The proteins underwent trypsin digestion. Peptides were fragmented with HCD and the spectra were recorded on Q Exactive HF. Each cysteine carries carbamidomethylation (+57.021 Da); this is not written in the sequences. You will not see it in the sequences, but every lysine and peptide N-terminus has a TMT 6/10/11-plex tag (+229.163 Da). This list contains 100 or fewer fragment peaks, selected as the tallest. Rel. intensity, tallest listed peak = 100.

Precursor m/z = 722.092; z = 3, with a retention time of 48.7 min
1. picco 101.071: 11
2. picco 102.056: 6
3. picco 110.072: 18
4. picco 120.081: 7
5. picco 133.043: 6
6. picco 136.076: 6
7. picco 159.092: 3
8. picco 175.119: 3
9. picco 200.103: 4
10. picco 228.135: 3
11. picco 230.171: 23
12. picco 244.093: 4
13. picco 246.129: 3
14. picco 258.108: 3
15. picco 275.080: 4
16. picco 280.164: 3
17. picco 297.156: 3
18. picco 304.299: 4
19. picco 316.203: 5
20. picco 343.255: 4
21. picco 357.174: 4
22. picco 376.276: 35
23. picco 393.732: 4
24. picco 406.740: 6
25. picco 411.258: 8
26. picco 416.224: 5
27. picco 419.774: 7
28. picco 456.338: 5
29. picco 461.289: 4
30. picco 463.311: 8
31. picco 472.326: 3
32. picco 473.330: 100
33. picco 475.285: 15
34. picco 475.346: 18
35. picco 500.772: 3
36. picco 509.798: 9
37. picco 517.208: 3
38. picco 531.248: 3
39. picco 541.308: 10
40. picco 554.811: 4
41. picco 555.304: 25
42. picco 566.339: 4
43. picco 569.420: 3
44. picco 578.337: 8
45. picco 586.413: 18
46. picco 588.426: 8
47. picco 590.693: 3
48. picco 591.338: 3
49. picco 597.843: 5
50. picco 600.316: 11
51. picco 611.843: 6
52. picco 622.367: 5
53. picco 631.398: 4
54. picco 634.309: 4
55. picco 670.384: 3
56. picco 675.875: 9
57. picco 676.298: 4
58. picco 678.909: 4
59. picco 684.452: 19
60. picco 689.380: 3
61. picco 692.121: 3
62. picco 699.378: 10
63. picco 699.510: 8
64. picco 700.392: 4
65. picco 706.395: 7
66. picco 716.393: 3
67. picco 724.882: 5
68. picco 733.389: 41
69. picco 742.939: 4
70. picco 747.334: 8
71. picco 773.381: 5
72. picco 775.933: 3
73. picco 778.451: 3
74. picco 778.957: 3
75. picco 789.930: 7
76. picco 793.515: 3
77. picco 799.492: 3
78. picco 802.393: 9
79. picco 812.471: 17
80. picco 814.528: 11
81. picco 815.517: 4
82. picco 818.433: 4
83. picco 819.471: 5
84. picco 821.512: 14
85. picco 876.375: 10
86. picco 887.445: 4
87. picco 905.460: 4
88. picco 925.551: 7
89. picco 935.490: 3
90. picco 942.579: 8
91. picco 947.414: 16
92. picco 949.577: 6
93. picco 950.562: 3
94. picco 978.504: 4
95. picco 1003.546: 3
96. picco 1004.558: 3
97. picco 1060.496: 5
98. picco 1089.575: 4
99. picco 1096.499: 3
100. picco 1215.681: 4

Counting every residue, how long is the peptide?
Length: 14 residues.

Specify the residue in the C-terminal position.
That is lysine (K).

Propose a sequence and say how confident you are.
#1 LLLDHQCLQDLLPK (99%)

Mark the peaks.
101.071,Q immonium
110.072,H immonium
133.043,C(cam) immonium
230.171,cleaved tag
244.093,int. QD
343.255,b1
376.276,y1
411.258,b5 2+
456.338,b2
473.330,y2
475.285,b6 2+
517.208,int. CLQD
555.304,b7 2+
569.420,b3
586.413,y3
611.843,b8 2+
675.875,b9 2+
684.452,b4
699.510,y4
724.882,b10-NH3 2+
733.389,b10 2+
789.930,b11 2+
793.515,a5
814.528,y5
821.512,b5
925.551,y6-NH3
942.579,y6
949.577,b6
1215.681,y8

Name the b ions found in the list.
b1, b2, b3, b4, b5, b6, b7, b8, b9, b10 and b11.

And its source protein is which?
Homocysteine inducible ER protein with ubiquitin like domain 1 (Herpud1, A0A8I6B3C5), residues 160 to 173.